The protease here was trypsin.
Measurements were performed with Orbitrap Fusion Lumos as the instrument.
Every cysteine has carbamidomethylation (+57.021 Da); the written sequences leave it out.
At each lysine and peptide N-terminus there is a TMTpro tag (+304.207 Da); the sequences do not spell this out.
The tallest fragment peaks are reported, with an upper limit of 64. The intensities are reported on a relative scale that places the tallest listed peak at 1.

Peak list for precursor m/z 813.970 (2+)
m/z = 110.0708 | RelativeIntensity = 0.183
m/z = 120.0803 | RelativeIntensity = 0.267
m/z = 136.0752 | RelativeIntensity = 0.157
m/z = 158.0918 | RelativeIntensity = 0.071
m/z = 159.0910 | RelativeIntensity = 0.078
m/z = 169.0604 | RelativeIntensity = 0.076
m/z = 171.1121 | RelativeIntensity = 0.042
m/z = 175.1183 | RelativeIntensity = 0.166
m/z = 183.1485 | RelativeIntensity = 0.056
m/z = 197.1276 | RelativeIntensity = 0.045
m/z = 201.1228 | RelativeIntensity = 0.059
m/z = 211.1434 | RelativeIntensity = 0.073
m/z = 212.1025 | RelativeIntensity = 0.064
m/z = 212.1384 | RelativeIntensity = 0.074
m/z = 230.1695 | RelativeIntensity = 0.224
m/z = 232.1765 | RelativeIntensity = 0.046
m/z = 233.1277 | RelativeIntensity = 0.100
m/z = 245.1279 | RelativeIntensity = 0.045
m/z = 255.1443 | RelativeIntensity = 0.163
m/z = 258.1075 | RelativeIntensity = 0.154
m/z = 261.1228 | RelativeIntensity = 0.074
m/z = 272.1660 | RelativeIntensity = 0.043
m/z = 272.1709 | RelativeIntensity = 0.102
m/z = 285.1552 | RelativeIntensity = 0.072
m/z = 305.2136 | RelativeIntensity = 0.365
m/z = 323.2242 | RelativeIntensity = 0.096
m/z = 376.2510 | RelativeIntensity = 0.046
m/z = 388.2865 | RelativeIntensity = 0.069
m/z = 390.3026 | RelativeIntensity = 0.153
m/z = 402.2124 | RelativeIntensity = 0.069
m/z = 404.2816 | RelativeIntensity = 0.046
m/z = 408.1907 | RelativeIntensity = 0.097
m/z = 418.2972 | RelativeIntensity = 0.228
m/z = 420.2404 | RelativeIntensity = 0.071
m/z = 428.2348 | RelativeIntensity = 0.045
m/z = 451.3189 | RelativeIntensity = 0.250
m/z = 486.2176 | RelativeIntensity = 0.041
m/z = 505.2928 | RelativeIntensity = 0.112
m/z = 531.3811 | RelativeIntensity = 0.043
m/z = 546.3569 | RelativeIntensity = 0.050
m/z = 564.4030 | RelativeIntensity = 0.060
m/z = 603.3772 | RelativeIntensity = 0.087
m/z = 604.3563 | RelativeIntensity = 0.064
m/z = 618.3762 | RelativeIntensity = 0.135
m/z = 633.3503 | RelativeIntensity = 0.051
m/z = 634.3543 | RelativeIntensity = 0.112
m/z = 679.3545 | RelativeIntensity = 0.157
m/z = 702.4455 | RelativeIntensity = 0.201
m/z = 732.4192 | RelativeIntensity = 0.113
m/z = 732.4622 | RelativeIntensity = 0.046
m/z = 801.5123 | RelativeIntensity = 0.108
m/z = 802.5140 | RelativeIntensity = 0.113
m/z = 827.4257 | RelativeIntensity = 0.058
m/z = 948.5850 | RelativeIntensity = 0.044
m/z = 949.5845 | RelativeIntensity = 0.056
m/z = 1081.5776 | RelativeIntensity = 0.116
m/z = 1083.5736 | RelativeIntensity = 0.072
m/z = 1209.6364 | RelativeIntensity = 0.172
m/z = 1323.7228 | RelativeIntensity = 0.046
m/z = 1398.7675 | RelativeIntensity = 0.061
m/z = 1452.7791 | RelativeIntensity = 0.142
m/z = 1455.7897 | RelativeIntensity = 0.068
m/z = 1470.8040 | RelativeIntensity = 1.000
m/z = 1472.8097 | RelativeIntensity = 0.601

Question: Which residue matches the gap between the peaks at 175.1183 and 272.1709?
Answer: The spacing of 97.0526 matches proline (P), whose residue mass is 97.0528.

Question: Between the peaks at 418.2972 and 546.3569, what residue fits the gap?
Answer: The match is glutamine (Q): gap 128.0597, residue mass 128.0586.

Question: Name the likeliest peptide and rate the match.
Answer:
1. LQGVVFPYFPR - 99%

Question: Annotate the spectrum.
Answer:
175.1183: y1
272.1709: y2
679.3545: y5
1081.5776: y9
1209.6364: y10
418.2972: b1
546.3569: b2
603.3772: b3
702.4455: b4
801.5123: b5
948.5850: b6
158.0918: y1-NH3
255.1443: y2-NH3
402.2124: y3-NH3
390.3026: a1
285.1552: internal-QGV
408.1907: internal-FPY
120.0803: imm(F)
136.0752: imm(Y)
305.2136: intact tag

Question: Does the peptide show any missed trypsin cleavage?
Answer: None present.

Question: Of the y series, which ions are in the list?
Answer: y1, y2, y5, y9 and y10.